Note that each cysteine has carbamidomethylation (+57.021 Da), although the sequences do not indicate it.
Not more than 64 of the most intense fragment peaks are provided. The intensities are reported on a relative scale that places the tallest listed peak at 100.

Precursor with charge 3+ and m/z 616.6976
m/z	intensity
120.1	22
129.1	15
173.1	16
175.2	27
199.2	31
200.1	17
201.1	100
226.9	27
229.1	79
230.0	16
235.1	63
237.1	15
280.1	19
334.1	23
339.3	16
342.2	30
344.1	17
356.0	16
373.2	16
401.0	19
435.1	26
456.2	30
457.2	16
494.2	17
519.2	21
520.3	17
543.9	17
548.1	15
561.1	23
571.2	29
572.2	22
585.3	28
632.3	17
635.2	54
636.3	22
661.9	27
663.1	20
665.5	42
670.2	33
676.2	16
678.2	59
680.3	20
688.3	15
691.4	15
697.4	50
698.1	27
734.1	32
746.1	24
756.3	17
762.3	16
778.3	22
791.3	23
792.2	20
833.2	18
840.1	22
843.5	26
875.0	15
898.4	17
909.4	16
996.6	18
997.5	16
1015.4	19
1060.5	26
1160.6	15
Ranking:
1. VELLPHVINVVSM[Oxidation]LLR - secure
PTMs: oxidation on M13
Monoisotopic mass: 1847.0703 Da
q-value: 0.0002
Protein: Symplekin (Sym, Q8MSU4)
Protein's organism: Drosophila melanogaster
Neutral mass: 1847.071 Da
Residues whose order the peaks leave open: P5-V7, I8-N9, M13-L15
Annotation: a2 201.1 | b2 229.1 | y5 635.2 | y12^2 697.4 | y6 734.1 | b3 342.2 | y1 175.2 | y9 1060.5 | y5 M+1 636.3 | b9 1015.4 | y4 548.1 | y15^2 875.0

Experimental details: Species in the dataset: Drosophila melanogaster and Homo sapiens. Sample conditions: strain: S2. The enzyme used for digestion was trypsin. Instrument | Orbitrap Fusion. MS2 resolution: low (0.5 m/z tolerance).